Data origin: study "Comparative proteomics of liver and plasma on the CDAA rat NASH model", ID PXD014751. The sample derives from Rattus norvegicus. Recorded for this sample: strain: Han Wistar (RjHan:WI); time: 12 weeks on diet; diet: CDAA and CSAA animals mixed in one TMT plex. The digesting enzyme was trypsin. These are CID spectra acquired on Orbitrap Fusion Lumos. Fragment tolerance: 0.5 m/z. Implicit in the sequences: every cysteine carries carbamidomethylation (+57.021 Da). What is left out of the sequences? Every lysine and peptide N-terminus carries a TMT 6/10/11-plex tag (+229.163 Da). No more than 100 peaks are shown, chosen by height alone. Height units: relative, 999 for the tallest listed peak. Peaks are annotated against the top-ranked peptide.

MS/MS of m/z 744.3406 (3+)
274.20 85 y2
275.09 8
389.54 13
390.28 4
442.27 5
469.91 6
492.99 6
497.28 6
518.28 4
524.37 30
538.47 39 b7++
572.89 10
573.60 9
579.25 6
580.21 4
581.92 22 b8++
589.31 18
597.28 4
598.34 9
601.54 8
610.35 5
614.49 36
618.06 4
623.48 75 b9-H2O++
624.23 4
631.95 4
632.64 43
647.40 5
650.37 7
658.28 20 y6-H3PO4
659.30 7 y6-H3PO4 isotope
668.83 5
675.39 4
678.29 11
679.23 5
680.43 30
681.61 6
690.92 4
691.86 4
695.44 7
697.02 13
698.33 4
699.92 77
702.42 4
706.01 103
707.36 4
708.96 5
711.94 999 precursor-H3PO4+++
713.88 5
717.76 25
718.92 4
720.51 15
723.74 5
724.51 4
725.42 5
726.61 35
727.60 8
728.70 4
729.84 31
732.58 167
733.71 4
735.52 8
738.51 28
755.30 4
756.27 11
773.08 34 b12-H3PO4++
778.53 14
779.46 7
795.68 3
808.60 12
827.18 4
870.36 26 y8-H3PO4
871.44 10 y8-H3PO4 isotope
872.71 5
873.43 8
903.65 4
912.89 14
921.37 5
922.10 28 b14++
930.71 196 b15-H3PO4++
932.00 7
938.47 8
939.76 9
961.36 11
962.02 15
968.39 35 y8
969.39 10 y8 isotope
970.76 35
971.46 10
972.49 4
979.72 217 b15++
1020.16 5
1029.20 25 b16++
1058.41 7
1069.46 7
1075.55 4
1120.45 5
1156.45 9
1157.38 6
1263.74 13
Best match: VLHAQCHSTPDS[Phospho]AEDVR
P(correct): 0.98
Modifications: phosphorylation on S12
Precursor mass error: -1.8 ppm
Intensity explained: 62%
Backbone bonds with an ion: 6 of 16
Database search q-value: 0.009
Neutral mass: 2230.000 Da
Residues the ladder does not order: V1-H7, P10-E14